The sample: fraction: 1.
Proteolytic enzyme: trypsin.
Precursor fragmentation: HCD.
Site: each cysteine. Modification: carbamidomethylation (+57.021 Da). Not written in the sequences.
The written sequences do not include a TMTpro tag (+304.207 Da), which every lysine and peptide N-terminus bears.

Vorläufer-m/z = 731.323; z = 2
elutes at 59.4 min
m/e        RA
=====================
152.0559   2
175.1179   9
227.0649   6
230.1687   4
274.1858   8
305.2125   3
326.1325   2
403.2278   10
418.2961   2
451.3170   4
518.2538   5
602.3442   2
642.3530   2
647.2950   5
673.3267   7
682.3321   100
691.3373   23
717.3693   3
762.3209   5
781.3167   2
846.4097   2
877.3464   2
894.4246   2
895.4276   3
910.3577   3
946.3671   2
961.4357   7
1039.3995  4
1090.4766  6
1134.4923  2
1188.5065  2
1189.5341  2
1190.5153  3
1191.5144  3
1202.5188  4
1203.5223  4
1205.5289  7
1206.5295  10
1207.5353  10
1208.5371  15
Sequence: IS[Phospho]DDEDEVR 0.99
Modifications: phosphorylation on S2 | Chemical formula: C50[13C]7H94N13[15N]2O27P | Calculated monoisotopic mass: 1460.6357 Da | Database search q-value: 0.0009 | Measured neutral mass: 1460.631 Da | Specificity: one end was not made by the enzyme
Peak annotations: 175.1179 is y1, 274.1858 is y2, 305.2125 is cleaved tag, 403.2278 is y3, 418.2961 is b1, 518.2538 is y4, 602.3442 is b3-H3PO4, 647.2950 is y5, 682.3321 is parent-H3PO4²⁺, 717.3693 is b4-H3PO4, 762.3209 is y6, 846.4097 is b5-H3PO4, 877.3464 is y7, 946.3671 is y8-H3PO4, 961.4357 is b6-H3PO4, 1090.4766 is b7-H3PO4